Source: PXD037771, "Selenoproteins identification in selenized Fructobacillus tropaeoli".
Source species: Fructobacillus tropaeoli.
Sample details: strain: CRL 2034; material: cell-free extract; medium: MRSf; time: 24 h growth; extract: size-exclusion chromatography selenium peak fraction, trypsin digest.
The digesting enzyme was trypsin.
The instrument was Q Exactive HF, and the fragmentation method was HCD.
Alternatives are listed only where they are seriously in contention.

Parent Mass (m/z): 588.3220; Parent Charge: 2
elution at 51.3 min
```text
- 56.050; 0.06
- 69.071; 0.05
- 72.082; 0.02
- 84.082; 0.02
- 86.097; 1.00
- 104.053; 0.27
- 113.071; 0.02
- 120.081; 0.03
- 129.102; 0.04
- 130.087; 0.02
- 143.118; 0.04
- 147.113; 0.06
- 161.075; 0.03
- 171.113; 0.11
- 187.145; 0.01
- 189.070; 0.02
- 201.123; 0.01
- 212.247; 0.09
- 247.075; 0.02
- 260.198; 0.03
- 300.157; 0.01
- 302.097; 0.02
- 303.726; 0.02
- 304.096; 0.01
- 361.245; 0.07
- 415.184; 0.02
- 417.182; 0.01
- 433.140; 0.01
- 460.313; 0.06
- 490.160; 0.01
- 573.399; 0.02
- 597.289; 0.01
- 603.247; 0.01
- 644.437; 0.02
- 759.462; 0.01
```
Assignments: 147.113 -> y1 | 260.198 -> y2 | 361.245 -> y3 | 460.313 -> y4 | 573.399 -> y5 | 644.437 -> y6 | 759.462 -> y7 | 171.113 -> b2 | 417.182 -> b4 | 603.247 -> b6 | 129.102 -> y1-H2O | 130.087 -> y1-NH3 | 143.118 -> a2 | 161.075 -> internal-GM-CO | 189.070 -> internal-GM | 201.123 -> internal-VT | 247.075 -> internal-MD | 300.157 -> internal-DAI | 302.097 -> internal-DDA | 304.096 -> internal-GMD | 415.184 -> internal-DDAI | 433.140 -> internal-MDDA | 72.082 -> immonium V | 84.082 -> immonium K-NH3 | 86.097 -> immonium L/I | 104.053 -> immonium M
Leading candidate: IGMDDAIVTIK
Match probability: 99%
Mods: none; Elemental formula: C51H90N12O17S; Calculated monoisotopic mass: 1174.6268 Da; Backbone bonds with an ion: 8 of 10; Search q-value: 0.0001; Species: Fructobacillus tropaeoli; Order not shown by the fragments: I1-G2, M3-D4